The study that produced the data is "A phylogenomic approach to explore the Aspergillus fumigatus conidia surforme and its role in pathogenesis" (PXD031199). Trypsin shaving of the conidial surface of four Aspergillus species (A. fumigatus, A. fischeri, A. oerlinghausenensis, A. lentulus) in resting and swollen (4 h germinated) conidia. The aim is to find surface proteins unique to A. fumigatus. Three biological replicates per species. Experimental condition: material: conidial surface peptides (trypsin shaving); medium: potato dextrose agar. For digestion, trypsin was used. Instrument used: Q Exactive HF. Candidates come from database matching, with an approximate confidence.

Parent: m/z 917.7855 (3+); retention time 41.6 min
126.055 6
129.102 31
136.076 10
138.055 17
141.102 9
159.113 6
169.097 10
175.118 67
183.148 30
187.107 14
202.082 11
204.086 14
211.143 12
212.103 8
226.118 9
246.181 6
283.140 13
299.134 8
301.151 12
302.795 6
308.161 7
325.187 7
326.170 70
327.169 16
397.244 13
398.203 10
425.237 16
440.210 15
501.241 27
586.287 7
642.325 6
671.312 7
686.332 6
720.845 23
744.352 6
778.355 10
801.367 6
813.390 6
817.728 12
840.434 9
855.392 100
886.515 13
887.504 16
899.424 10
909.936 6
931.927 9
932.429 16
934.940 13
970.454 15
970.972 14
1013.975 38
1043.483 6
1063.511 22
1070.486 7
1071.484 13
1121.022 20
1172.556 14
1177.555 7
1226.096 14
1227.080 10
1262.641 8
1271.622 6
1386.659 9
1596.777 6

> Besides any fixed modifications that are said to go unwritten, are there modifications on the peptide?
None.

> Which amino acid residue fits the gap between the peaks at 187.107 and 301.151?
Peak-to-peak difference 114.044; matches asparagine (N), residue mass 114.043.

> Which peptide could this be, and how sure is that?
VSNPLDVSAANKDVSGARDPQEGGPDR
Confidence in the match: firm, 99%
Alternative assignments: none found

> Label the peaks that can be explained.
- a2, 159.11
- b2-H2O, 169.10
- y1, 175.12
- PL-CO internal, 183.15
- b2, 187.11
- SN internal, 202.08
- PL internal, 211.14
- NP internal, 212.10
- PQ internal, 226.12
- b3-H2O, 283.14
- SNP internal, 299.13
- b3, 301.15
- NPL internal, 325.19
- PLD internal, 326.17
- b4, 398.20
- PLDV internal, 425.24
- NPLD internal, 440.21
- y5, 501.24
- y13²⁺, 671.31
- y14²⁺, 720.85
- y15²⁺, 778.36
- y24³⁺, 817.73
- y8, 855.39
- y17²⁺, 899.42
- y18²⁺, 934.94
- y19²⁺, 970.45
- y20²⁺, 1013.98
- y21²⁺, 1063.51
- y22²⁺, 1121.02
- y23²⁺, 1177.56
- y24²⁺, 1226.10